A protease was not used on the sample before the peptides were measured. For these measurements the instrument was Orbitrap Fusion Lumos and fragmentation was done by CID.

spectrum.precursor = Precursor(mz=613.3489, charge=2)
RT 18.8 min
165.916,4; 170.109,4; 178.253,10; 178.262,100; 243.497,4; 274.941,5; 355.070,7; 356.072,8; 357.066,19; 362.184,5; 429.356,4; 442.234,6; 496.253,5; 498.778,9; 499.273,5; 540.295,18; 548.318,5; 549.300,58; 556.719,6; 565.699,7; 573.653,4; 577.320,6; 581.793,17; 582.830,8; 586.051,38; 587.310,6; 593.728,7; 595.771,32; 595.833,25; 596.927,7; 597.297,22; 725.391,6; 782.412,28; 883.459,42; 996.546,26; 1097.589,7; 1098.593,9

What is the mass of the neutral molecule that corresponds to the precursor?
Neutral mass: 1224.683 Da; formula: (m/z − 1.00728) × 2.

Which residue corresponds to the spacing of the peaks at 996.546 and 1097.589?
Taking the difference yields 101.043, in agreement with threonine (T), residue mass 101.048.

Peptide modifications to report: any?
No modifications to list.

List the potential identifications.
KTITGKTFSSR
P(correct): 99%
Other contenders: none

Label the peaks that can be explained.
442.234: y(8)^2, 496.253: y(4), 498.778: y(9)^2, 540.295: y(10)-18^2, 549.300: y(10)^2, 597.297: y(5), 725.391: y(6), 782.412: y(7), 883.459: y(8), 996.546: y(9), 1097.589: y(10), 1098.593: y(10) M+1

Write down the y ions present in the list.
y4, y5, y6, y7, y8, y9 and y10.